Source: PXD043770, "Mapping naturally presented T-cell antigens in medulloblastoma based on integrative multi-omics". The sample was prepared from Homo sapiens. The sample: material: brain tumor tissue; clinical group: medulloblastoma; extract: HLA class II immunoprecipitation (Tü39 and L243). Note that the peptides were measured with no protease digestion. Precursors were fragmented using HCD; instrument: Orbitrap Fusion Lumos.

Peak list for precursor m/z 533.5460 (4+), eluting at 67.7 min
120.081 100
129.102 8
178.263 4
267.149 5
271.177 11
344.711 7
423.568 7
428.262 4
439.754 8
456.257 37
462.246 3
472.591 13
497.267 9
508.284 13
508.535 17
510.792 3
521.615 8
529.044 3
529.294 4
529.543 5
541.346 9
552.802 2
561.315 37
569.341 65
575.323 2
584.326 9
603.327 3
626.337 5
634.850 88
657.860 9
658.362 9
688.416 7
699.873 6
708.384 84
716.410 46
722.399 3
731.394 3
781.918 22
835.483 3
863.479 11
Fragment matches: 120.081 immonium F | 423.568 y9³⁺ | 428.262 a4 | 439.754 y6²⁺ | 456.257 b4 | 462.246 y3 | 472.591 y10³⁺ | 497.267 y7²⁺ | 521.615 y11³⁺ | 529.044 prec-H2O⁴⁺ | 529.294 prec-NH3⁴⁺ | 529.543 prec-NH3⁴⁺+i | 541.346 a5 | 552.802 y8-NH3²⁺ | 561.315 y8²⁺ | 569.341 b5 | 626.337 y9-NH3²⁺ | 634.850 y9²⁺ | 688.416 a6 | 699.873 y10-NH3²⁺ | 708.384 y10²⁺ | 716.410 b6 | 722.399 y5 | 781.918 y11²⁺ | 835.483 a7 | 863.479 b7
Ranking:
#1 IRGEIFFFKDRFIWRT | very high, 99%
Theoretical neutral mass: 2130.1527 Da | Mass error: +1.0 ppm | Intensity explained: 85% | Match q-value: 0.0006 | Source protein: 72 kDa type IV collagenase (MMP2, P08253) | Location: 481-496 | Taxon: Homo sapiens | Stretches of unproven order: I1-E4, F12-I13, W14-T16